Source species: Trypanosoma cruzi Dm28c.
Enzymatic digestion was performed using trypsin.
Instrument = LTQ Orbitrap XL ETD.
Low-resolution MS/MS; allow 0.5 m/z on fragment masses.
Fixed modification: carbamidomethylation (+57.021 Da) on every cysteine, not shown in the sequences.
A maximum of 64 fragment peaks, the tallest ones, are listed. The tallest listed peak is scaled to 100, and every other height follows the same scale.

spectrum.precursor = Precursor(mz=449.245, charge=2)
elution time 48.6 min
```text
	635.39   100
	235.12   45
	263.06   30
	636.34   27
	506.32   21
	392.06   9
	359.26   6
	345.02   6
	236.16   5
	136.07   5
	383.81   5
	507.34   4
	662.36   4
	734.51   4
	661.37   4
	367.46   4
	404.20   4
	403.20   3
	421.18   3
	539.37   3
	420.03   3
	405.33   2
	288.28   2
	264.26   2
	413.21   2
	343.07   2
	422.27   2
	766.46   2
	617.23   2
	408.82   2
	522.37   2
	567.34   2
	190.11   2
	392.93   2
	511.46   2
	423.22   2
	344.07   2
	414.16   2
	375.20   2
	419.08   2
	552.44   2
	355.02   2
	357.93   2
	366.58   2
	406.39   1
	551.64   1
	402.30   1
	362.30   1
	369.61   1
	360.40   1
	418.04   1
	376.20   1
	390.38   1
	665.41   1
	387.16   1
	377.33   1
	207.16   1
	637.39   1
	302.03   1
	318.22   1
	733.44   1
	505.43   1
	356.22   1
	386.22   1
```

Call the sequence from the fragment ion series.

For the precursor at m/z 449.245 in charge state 2+, the neutral mass is 896.475 Da.

y ions: C-terminus first, starting mass water plus a proton (19.018):
y2 288.28: +269.26 = a gap consistent with L/I + R
y3 359.26: +70.98 = A
y4 506.32: +147.06 = F
y5 635.39: +129.07 = E
y6 734.51: +99.12 = V
How far from the last y ion to MH+? 162.97 = Y

The b-ion series, read from the N-terminus, with a start of 1.007 (one proton):
b2 263.06: +262.05 = a gap consistent with D + F, or D + M(+15.99), or M + M, or V + Y
b3 392.06: +129.00 = E
b4 539.37: +147.31 = F
b6 766.46: +227.09 = a gap consistent with A + R, or K/Q + V, or L/I + N
Spacing between the final b ion and MH+ minus water: 113.01 = L/I

Given the precursor mass, the b ion at 766.46 and the y ion at 288.28 break bonds that are 156.25 apart: R

We match the spectrum to YVEFARL, calculated mass 896.476 Da. The steps do not tell L from I, so the letters chosen there are not shown by the ladders.

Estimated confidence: secure
Peaks accounted for: 288.28 = y2+, 359.26 = y3+, 506.32 = y4+, 635.39 = y5+, 734.51 = y6+, 263.06 = b2+, 392.06 = b3+, 539.37 = b4+, 766.46 = b6+, 617.23 = y5-H2O+, 235.12 = a2+, 360.40 = y3+ isotope, 392.93 = b3+ isotope, 507.34 = y4+ isotope, 636.34 = y5+ isotope